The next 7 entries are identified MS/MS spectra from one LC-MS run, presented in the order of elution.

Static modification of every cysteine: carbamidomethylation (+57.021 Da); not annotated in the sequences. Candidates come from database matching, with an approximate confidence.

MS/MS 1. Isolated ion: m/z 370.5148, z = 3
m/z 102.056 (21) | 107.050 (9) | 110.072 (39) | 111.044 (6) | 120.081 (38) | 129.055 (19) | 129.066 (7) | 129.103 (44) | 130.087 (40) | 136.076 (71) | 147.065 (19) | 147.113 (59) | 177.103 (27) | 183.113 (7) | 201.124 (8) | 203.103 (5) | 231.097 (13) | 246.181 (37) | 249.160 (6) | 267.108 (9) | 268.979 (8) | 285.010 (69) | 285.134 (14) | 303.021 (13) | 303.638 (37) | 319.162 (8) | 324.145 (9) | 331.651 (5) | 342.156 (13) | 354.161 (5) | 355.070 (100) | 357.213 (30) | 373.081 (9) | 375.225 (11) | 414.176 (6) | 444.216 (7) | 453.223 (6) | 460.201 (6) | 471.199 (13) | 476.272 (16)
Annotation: 147.113 y1 +K, 246.181 y2 +V, 375.225 y3 +E, 476.272 y4 +T, 453.223 y7²⁺ +HEY, 342.156 b3 +GFH, 471.199 b4 +E, 129.103 y1-H2O, 130.087 y1-NH3, 357.213 y3-H2O, 444.216 y7-H2O²⁺, 324.145 b3-H2O, 177.103 a2, 203.103 int. TE-CO, 231.097 int. TE, 267.108 int. HE, 285.134 int. FH, 414.176 int. FHE, 102.056 Imm-E, 110.072 Imm-H, 120.081 Imm-F, 136.076 Imm-Y
Best candidate: GFHEYTEVK
Match probability: 99%
Modifications: none

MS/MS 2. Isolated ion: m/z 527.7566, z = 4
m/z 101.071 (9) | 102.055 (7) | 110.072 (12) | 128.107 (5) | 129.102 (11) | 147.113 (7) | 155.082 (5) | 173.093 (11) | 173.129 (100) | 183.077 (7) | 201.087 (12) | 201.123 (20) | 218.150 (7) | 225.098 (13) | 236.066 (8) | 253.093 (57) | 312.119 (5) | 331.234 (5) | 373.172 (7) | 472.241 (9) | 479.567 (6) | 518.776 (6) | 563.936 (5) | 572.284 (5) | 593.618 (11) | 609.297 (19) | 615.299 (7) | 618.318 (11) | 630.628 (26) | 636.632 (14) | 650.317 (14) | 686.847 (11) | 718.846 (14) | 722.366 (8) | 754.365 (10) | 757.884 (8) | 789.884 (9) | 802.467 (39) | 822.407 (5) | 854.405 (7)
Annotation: 650.317 y10²⁺, 718.846 y11²⁺ +H, 479.567 y11³⁺, 754.365 y12²⁺ +A, 789.884 y13²⁺ +A, 854.405 y14²⁺ +E, 593.618 y15³⁺ +A, 636.632 y16³⁺ +E, 201.123 b2 +TV, 618.318 y10-CH4SO²⁺, 686.847 y11-CH4SO²⁺, 722.366 y12-CH4SO²⁺, 757.884 y13-CH4SO²⁺, 822.407 y14-CH4SO²⁺, 173.129 a2, 173.093 int. EA-CO, 183.077 int. EA-H2O, 201.087 int. EA, 102.055 Imm-E, 110.072 Imm-H
Best candidate: TVEAEAAHGTVTRHYRM(ox)Y
Match probability: 90%
Modifications: oxidation on M17

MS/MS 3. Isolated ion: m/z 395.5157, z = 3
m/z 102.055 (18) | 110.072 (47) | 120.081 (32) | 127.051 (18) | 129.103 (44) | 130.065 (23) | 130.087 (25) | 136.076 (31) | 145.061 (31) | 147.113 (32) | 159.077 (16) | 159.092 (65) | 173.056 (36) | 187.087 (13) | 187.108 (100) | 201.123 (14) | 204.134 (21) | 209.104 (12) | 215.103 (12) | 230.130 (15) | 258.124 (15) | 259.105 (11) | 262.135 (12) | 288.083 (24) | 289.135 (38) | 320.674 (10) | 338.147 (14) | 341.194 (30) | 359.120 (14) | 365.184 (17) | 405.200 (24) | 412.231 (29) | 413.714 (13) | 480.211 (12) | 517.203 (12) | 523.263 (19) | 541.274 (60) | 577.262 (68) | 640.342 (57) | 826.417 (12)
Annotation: 147.113 y1 +K, 204.134 y2 +G, 341.194 y3 +H, 412.231 y4 +A, 541.274 y5 +E, 640.342 y6 +V, 320.674 y6²⁺, 826.417 y7 +W, 413.714 y7²⁺, 173.056 b2 +N(deam)G, 288.083 b3 +D, 359.120 b4 +A, 129.103 y1-H2O, 130.087 y1-NH3, 187.108 y2-NH3, 523.263 y5-H2O, 262.135 y5-H2O²⁺, 405.200 y7-NH3²⁺, 145.061 a2, 209.104 int. AH, 230.130 int. AW-CO, 258.124 int. AW, 338.147 int. EAH, 102.055 Imm-E, 110.072 Imm-H, 159.092 Imm-W
Best candidate: N(deam)GDAWVEAHGK
Match probability: 99%
Modifications: deamidation on N1

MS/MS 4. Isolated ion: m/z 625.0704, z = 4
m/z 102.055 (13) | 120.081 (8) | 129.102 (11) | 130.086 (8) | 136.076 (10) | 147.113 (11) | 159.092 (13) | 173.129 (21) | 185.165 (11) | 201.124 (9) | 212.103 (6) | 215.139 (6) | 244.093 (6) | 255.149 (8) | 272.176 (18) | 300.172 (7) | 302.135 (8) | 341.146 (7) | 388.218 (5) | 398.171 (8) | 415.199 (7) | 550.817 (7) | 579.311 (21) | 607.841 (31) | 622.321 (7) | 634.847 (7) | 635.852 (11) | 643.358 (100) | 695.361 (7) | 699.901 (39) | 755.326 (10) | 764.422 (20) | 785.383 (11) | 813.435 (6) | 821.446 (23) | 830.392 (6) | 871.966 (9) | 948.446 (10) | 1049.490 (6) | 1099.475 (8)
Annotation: 147.113 y1 +K, 550.817 y9²⁺, 607.841 y10²⁺ +N, 643.358 y11²⁺ +A, 699.901 y12²⁺ +I, 764.422 y13²⁺ +E, 821.446 y14²⁺ +N, 871.966 y15²⁺ +T, 300.172 b2 +WL, 415.199 b3 +D, 1099.475 b9, 129.102 y1-H2O, 130.086 y1-NH3, 634.847 y11-NH3²⁺, 272.176 a2, 212.103 int. PN, 244.093 int. NE, 341.146 int. PNE, 102.055 Imm-E, 159.092 Imm-W
Best candidate: WLDPNETNEIANANSRQQIRK
Match probability: 99%
Modifications: none

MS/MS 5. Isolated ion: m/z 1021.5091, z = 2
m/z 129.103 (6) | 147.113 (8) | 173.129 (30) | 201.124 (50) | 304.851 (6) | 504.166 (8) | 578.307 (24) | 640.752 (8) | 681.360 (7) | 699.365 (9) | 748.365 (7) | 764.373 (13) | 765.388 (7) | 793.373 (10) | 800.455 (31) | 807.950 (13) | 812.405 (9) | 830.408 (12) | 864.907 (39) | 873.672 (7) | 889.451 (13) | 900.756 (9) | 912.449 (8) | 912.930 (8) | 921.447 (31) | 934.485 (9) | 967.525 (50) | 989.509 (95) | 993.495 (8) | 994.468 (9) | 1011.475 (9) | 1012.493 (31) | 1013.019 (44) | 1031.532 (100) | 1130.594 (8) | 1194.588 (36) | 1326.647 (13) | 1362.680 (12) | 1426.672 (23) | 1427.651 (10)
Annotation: 147.113 y1 +K, 578.307 y4 +RM(ox)Q, 764.373 y6 +AD, 934.485 y8 +GI, 1031.532 y9 +P, 1194.588 y10 +Y, 1426.672 y12 +TM, 864.907 y16²⁺, 921.447 y17²⁺ +L, 201.124 b2 +TV, 1011.475 b10, 129.103 y1-H2O, 1130.594 y10-CH4SO, 1362.680 y12-CH4SO, 889.451 y17-CH4SO²⁺, 912.449 y17-H2O²⁺, 912.930 y17-NH3²⁺, 699.365 b8-H2O, 830.408 b9-H2O, 173.129 a2, 989.509 precursor-CH4SO²⁺, 1012.493 precursor-H2O²⁺
Best candidate: TVLSGGTTMYPGIADRM(ox)QK
Match probability: 99%
Modifications: oxidation on M17

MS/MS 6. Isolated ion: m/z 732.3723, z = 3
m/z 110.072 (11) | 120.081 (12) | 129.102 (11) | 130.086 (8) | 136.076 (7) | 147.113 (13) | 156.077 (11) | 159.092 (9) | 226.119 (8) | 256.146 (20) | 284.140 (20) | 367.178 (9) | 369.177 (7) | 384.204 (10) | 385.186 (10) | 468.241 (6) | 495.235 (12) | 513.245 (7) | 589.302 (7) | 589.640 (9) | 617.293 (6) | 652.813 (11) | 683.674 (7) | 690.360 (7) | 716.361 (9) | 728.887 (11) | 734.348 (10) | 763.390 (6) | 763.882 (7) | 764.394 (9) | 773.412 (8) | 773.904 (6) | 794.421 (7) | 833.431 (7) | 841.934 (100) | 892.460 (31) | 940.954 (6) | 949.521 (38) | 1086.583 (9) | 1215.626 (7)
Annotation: 156.077 y1 +H, 949.521 y8, 1086.583 y9 +H, 1215.626 y10 +E, 728.887 y13²⁺ +AAV, 841.934 y15²⁺ +PE, 892.460 y16²⁺ +T, 226.119 b3 +AGP, 513.245 b5 +WT, 495.235 b5-H2O, 256.146 int. PW-CO, 284.140 int. PW, 367.178 int. PWT-H2O, 369.177 int. PEAA, 385.186 int. PWT, 110.072 Imm-H, 159.092 Imm-W
Best candidate: AGPWTPEAAVEHPEAVRQLH
Match probability: 90%
Modifications: none

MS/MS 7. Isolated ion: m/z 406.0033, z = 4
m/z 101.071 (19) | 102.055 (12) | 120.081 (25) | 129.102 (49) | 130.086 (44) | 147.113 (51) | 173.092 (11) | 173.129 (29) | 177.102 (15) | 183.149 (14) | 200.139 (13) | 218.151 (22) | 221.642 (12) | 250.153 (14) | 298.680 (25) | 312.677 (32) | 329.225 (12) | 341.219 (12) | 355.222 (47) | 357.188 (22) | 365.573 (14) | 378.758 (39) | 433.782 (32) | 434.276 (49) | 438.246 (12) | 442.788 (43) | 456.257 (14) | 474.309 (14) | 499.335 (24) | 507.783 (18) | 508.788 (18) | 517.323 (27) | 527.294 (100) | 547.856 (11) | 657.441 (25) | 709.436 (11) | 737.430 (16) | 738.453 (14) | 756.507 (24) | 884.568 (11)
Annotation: 147.113 y1 +K, 218.151 y2 +A, 657.441 y6, 329.225 y6²⁺, 756.507 y7 +V, 378.758 y7²⁺, 884.568 y8 +Q, 442.788 y8²⁺, 499.335 y9²⁺ +L, 547.856 y10²⁺ +P, 365.573 y10³⁺, 474.309 y13³⁺ +RLG, 517.323 y14³⁺ +E, 357.188 b3 +AER, 527.294 b5 +LG, 312.677 b6²⁺ +P, 737.430 b7 +L, 129.102 y1-H2O, 130.086 y1-NH3, 200.139 y2-H2O, 434.276 y8-NH3²⁺, 173.092 a2, 709.436 a7, 341.219 int. LQV, 456.257 int. ERLG, 101.071 Imm-Q, 102.055 Imm-E
Best candidate: AERLGPLQVARVLAK
Match probability: 99%
Modifications: none

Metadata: Sample: Homo sapiens. Experimental condition: method: Q Exactive, LC-MS/MS. Fragmentation: HCD.